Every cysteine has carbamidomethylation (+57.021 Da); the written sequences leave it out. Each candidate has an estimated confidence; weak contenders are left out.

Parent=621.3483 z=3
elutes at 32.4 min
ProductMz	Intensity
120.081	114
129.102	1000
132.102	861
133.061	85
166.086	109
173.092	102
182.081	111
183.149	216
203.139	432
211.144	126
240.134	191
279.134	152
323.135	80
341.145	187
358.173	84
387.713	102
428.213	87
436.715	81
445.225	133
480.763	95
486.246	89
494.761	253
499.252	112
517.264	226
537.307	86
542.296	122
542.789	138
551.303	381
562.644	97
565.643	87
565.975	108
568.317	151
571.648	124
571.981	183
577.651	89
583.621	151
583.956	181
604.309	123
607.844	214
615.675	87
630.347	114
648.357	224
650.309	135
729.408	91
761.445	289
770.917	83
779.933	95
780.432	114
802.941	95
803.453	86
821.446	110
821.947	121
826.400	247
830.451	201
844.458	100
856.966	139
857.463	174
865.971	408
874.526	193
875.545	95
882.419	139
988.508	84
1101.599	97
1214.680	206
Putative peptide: KEMKEKDVLIKDTTAL (prob. 99%)
Modified residues: none | Theoretical neutral mass: 1861.0231 Da | Mass error: +0.0 ppm | Matched intensity: 54% | Bonds covered: 9 of 15 | Source protein: Leucine-rich PPR motif-containing protein, mitochondrial (LRPPRC, P42704) | Observed mass: 1861.023 Da | Residues the ladder does not order: K1-K6, K11-D12
Fragment assignments: 132.102 = y1, 173.092 = internal-TA, 203.139 = y2, 240.134 = b2-18, 387.713 = b6^2, 436.715 = b7-17^2, 445.225 = b7^2, 486.246 = b8-17^2, 494.761 = b8^2, 542.296 = b9-18^2, 542.789 = b9-17^2, 551.303 = b9^2, 607.844 = b10^2, 615.675 = precursor-17^3, 630.347 = y6-18, 648.357 = y6, 729.408 = b12^2, 761.445 = y7, 770.917 = b13-18^2, 779.933 = b13^2, 780.432 = b13^2 M+1, 821.446 = b14-18^2, 821.947 = b14-17^2, 830.451 = b14^2, 856.966 = b15-18^2, 857.463 = b15-17^2, 865.971 = b15^2, 874.526 = y8, 988.508 = b8, 1101.599 = b9, 1214.680 = b10

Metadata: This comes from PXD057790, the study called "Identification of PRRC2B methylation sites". The origin of the sample is Homo sapiens. Sample details: strain: HEK 293T; extract: chymotrypsin digest. The protein sample was treated with chymotrypsin for digestion. Fragment spectra were generated by HCD and measured on Q Exactive.